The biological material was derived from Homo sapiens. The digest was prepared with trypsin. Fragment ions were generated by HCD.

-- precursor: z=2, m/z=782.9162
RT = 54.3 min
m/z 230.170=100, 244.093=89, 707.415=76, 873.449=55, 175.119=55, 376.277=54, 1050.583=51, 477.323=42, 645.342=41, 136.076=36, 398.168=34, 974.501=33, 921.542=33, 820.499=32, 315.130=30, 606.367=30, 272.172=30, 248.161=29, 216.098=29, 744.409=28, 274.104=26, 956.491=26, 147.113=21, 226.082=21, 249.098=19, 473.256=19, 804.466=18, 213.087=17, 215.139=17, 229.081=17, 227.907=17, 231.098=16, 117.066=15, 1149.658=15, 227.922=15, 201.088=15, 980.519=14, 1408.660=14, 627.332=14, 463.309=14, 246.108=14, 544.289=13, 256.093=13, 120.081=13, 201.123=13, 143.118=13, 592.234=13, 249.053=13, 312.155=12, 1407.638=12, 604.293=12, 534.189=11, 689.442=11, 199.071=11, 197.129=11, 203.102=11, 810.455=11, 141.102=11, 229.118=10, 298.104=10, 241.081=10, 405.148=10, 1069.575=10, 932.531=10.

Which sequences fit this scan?
#1 NEATVETLTETK[TMT6plex]: 99%

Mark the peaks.
216.098 a2 | 226.082 b2-H2O | 230.170 whole tag | 244.093 b2 | 298.104 b3-NH3 | 315.130 b3 | 376.277 y1 | 398.168 b4-H2O | 477.323 y2 | 606.367 y3 | 707.415 y4 | 820.499 y5 | 921.542 y6 | 1050.583 y7 | 1149.658 y8

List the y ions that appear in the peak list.
y1, y2, y3, y4, y5, y6, y7 and y8.

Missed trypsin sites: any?
No.